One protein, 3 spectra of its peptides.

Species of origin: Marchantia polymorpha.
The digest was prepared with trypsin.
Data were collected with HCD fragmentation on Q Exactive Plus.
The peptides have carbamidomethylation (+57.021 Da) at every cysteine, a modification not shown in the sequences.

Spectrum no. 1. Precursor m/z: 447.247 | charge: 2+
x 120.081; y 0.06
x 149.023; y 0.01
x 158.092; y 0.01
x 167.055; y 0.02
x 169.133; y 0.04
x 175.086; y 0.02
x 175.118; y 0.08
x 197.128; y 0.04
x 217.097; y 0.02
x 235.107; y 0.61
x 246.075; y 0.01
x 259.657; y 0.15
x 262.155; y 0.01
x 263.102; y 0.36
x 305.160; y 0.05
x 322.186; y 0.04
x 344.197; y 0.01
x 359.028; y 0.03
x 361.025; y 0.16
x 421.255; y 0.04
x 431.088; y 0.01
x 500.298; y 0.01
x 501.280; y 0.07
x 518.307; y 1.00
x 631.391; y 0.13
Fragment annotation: 175.118: y1 +R, 322.186: y2 +F, 421.255: y3 +V, 518.307: y4 +P, 259.657: y4 2+, 631.391: y5 +I, 263.102: b2 +DF, 158.092: y1-NH3, 305.160: y2-NH3, 500.298: y4-H2O, 501.280: y4-NH3, 235.107: a2, 169.133: int. PV-CO, 197.128: int. PV, 344.197: int. PVF, 120.081: imm F
Assignment: DFIPVFR
Reliability: very high, 99%
Other candidates: none close

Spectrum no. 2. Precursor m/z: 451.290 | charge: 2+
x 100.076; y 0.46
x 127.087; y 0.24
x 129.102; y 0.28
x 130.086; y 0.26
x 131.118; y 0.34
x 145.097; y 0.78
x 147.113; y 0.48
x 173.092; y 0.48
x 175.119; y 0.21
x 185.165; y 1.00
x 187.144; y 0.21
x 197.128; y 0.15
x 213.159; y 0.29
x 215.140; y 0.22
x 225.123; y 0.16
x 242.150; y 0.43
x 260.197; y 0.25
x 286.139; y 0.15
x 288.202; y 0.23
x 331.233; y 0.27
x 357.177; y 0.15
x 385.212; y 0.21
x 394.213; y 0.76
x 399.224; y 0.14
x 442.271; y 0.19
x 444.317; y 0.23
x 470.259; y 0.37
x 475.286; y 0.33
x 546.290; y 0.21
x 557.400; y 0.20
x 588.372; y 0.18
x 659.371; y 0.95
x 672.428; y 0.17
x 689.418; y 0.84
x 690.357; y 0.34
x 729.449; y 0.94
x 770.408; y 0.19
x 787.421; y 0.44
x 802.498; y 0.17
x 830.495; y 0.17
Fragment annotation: 147.113: y1 +K, 475.286: y4 +LQS, 588.372: y5 +L, 689.418: y6 +T, 802.498: y7 +L, 213.159: b2 +VL, 129.102: y1-H2O, 130.086: y1-NH3, 185.165: a2
Assignment: VLTLLQSK
Reliability: very high, 99%
Other candidates: none close

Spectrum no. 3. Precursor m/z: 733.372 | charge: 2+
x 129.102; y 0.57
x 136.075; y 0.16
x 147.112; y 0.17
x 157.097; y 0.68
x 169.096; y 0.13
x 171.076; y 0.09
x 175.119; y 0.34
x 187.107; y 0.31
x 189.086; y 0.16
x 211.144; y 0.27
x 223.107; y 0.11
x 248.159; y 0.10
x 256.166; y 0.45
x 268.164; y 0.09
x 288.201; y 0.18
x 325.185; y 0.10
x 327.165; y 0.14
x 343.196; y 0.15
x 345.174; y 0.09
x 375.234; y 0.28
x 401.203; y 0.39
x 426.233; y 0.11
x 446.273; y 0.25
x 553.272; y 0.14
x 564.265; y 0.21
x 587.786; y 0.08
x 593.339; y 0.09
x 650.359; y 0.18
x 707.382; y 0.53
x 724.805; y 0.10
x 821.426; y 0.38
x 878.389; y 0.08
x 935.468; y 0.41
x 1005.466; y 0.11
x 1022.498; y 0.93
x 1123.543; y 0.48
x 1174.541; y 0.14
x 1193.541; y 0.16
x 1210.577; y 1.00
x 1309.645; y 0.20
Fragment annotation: 175.119: y1 +R, 288.201: y2 +I, 375.234: y3 +S, 446.273: y4 +A, 593.339: y5 +F, 650.359: y6 +G, 707.382: y7 +G, 821.426: y8 +N, 935.468: y9 +N, 1022.498: y10 +S, 1123.543: y11 +T, 1210.577: y12 +S, 1309.645: y13 +V, 157.097: b2 +GV, 256.166: b3 +V, 343.196: b4 +S, 1005.466: y10-NH3, 553.272: y11-H2O 2+, 1193.541: y12-NH3, 325.185: b4-H2O, 426.233: b5-H2O, 129.102: a2, 169.096: int. VS-H2O, 171.076: int. ST-H2O, 187.107: int. VS, 189.086: int. ST
Assignment: GVVSTSNNGGFASIR
Reliability: very high, 99%
Other candidates: none close

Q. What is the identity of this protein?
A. NADH:ubiquinone oxidoreductase intermediate-associated protein 30 domain-containing protein (AXG93_3658s1030, A0A176VM39).

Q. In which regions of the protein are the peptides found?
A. VLTLLQSK (142-149), GVVSTSNNGGFASIR (306-320), DFIPVFR (382-388).

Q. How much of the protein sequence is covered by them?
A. The sequence coverage is 30 of 601 residues, equal to 5%.